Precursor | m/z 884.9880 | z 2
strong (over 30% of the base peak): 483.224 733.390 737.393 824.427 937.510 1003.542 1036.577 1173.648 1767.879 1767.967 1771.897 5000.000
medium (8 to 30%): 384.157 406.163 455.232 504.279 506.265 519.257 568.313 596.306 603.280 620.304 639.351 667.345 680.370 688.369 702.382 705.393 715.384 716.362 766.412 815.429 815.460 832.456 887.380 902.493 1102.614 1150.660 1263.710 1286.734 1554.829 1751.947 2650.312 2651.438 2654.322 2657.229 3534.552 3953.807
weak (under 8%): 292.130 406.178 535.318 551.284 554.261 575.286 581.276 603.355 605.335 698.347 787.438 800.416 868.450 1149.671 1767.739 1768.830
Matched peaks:
506.265,b4+
519.257,internal LYQN
603.280,b5-NH3+
605.335,y5-H2O+
620.304,b5+
680.370,y6+
705.393,a6+
715.384,b6-H2O+
716.362,b6-NH3+
733.390,b6+
737.393,y7+
815.429,b7-NH3+
824.427,y8+
832.456,b7+
937.510,y9+
1036.577,y10+
1149.671,y11+
1263.710,y12+
1554.829,y14+
Putative peptide: TLYQNIVLSGGSTLFR - 0.99
Elemental formula: C80H129N21O24
Precursor mass error: +5.4 ppm
Cleavages seen: 8 of 15
Precursor neutral mass: 1767.961 Da

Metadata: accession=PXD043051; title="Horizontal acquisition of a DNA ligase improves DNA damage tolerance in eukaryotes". The sample was sourced from Adineta vaga. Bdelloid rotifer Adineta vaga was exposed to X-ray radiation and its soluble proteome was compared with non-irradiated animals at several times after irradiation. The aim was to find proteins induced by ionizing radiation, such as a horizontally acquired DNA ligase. Sample details: material: whole animal soluble protein extract. For digestion, trypsin was used. The instrument was timsTOF Pro.